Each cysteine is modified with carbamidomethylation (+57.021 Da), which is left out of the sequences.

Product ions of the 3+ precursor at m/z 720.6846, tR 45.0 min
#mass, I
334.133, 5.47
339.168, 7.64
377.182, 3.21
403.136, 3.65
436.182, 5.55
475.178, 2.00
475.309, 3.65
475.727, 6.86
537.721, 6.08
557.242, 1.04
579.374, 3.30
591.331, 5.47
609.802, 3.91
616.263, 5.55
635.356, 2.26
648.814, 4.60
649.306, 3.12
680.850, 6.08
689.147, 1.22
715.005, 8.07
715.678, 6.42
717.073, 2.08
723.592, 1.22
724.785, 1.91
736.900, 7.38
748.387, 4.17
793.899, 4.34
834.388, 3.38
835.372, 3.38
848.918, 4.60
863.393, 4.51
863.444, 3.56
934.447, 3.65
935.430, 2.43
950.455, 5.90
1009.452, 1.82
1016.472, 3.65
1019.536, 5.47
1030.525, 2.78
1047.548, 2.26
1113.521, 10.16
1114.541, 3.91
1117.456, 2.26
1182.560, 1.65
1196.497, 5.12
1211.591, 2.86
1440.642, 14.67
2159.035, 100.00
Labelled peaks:
y7 748.387
y9 +SD 950.455
y9 2+ 475.727
y10 +Y 1113.521
y15 2+ 793.899
y19 2+ 1016.472
b8 835.372
b9 +V 934.447
b10 +I 1047.548
b12 2+ +YS 649.306
y16-H2O 2+ 848.918
b5-NH3 557.242
b16-H2O 2+ 834.388
a10 1019.536
prec-NH3 3+ 715.005
ID: KGEMQFGGVIYSDSADKATR
Confidence: 0.90
Lower-ranked matches: n/a
Modified residues: none
Precursor error: +0.1 ppm
Share of listed intensity explained: 23%
Bond coverage: 8 of 19
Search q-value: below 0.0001
Neutral mass: 2159.032 Da

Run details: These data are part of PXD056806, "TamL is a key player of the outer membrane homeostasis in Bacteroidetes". Sample organism: Flavobacterium johnsoniae. The sample: medium: CYE medium. Proteolysis was carried out with trypsin. Measured on timsTOF Pro.